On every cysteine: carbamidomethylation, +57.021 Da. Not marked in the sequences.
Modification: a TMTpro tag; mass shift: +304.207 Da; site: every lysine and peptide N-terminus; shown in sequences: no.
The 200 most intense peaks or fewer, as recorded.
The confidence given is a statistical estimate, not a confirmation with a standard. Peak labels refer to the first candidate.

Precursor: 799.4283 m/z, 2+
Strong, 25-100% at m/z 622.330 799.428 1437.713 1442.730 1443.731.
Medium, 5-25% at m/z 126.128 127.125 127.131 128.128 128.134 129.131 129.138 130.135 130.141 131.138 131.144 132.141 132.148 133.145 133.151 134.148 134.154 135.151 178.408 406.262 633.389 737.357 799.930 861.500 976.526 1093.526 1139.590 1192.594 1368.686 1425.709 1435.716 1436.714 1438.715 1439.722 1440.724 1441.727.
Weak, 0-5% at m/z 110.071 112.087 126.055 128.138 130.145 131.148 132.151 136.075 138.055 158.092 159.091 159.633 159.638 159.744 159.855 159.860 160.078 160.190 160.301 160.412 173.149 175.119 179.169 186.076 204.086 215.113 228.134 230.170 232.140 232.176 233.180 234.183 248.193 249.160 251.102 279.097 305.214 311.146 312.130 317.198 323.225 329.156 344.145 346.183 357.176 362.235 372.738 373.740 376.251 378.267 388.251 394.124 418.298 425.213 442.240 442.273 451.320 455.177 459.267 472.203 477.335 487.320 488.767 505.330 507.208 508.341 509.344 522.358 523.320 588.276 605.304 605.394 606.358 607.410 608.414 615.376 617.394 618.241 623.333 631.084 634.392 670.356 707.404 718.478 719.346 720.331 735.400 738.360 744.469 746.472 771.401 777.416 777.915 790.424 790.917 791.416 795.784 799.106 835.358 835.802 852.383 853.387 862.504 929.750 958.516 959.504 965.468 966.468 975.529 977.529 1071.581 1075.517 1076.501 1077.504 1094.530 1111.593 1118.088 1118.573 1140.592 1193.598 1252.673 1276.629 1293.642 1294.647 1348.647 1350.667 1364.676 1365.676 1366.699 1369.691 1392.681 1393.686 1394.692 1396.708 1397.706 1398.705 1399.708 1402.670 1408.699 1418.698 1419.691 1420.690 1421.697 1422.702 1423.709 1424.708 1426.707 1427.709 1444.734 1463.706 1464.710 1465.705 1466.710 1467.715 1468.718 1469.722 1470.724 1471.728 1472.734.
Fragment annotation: 112.087 immonium R-NH3, 126.128 reporter, 127.125 reporter, 127.131 reporter, 128.128 reporter, 128.134 reporter, 128.138 reporter, 129.131 reporter, 129.138 reporter, 130.135 reporter, 130.141 reporter, 130.145 reporter, 131.138 reporter, 131.144 reporter, 131.148 reporter, 132.141 reporter, 132.148 reporter, 132.151 reporter, 133.145 reporter, 133.151 reporter, 134.148 reporter, 134.154 reporter, 135.151 reporter, 136.075 immonium Y, 158.092 y1-NH3, 175.119 y1, 215.113 y2-NH3, 228.134 internal-VQ, 232.140 y2, 251.102 internal-DY-CO, 279.097 internal-DY, 305.214 cleaved tag, 329.156 y3-NH3, 344.145 internal-LDD, 346.183 y3, 357.176 internal-QLD, 378.267 a1, 394.124 internal-DDY, 406.262 b1, 442.240 y4-NH3, 459.267 y4, 472.203 internal-QLDD, 477.335 a2, 487.320 b2-H2O, 505.330 b2, 507.208 internal-LDDY, 605.304 y5-NH3, 605.394 a3, 615.376 b3-H2O, 622.330 y5, 623.333 y5+i, 633.389 b3, 634.392 b3+i, 718.478 a4, 719.346 y6-H2O, 720.331 y6-NH3, 737.357 y6, 738.360 y6+i, 746.472 b4, 790.424 p-H2O^2, 799.428 p^2, 799.930 p^2+i, 835.358 y7-NH3, 852.383 y7, 853.387 y7+i, 861.500 b5, 862.504 b5+i, 958.516 b6-H2O, 959.504 b6-NH3, 965.468 y8, 966.468 y8+i, 976.526 b6, 977.529 b6+i, 1075.517 y9-H2O, 1076.501 y9-NH3, 1077.504 y9-NH3+i, 1093.526 y9, 1094.530 y9+i, 1111.593 a7, 1139.590 b7, 1140.592 b7+i, 1192.594 y10, 1193.598 y10+i, 1252.673 b8
Proposed sequence: TVQLDDYLNGR
Certainty: secure
Mods: only the fixed ones
Theoretical neutral mass: 1596.8432 Da
Bond coverage: 10 of 10
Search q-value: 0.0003
Neutral mass: 1596.842 Da
Specificity: one end was not made by the enzyme
Stretches of unproven order: none

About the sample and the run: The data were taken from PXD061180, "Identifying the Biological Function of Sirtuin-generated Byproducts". Sample source (organism): Homo sapiens. Experimental condition: strain: HCT116; material: cell lysate; extract: soluble fraction after 48-58 °C heat gradient; multiplexed treatments: water control, O-acetyl-ADP-ribose, ADP-ribose, nicotinamide, NAD, AMP (1 mM each). Proteins were cut into peptides with trypsin. Recorded with HCD fragmentation (instrument: Orbitrap Fusion Lumos).